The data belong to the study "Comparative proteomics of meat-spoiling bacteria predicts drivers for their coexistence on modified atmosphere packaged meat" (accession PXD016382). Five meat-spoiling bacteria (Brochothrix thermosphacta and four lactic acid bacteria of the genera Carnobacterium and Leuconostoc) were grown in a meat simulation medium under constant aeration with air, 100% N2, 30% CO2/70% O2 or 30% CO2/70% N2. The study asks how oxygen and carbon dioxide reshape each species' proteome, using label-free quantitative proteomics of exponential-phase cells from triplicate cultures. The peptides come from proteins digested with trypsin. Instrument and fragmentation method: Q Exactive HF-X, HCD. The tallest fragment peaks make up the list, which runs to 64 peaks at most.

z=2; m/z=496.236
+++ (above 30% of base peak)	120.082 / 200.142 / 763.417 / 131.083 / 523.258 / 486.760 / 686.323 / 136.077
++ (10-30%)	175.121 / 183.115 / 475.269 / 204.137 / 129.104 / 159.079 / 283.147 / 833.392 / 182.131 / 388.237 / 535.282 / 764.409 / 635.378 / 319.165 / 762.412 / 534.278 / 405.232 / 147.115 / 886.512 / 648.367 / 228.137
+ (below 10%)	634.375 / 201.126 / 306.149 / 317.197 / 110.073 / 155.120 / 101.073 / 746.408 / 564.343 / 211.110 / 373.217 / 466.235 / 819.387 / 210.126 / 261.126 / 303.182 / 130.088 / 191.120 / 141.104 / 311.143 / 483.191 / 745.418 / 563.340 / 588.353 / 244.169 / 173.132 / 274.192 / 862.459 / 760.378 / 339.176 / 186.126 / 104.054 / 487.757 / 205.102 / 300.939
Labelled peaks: [(147.115, "y1 +K"), (204.137, "y2 +G"), (319.165, "y3 +D"), (466.235, "y4 +F"), (523.258, "y5 +G"), (686.323, "y6 +Y"), (833.392, "y7 +F"), (159.079, "b2 +SA"), (306.149, "b3 +F"), (129.104, "y1-H2O"), (130.088, "y1-NH3"), (186.126, "y2-H2O"), (131.083, "a2"), (483.191, "internal YGFD"), (120.082, "F immonium"), (136.077, "Y immonium")]
ID: SAFYGFDGK
Match confidence: 0.99
Not ruled out: none
PTMs: none
Monoisotopic mass: 990.4447 Da
Backbone bonds with an ion: 7 of 8
Observed mass: 990.457 Da
Order not shown by the fragments: S1-A2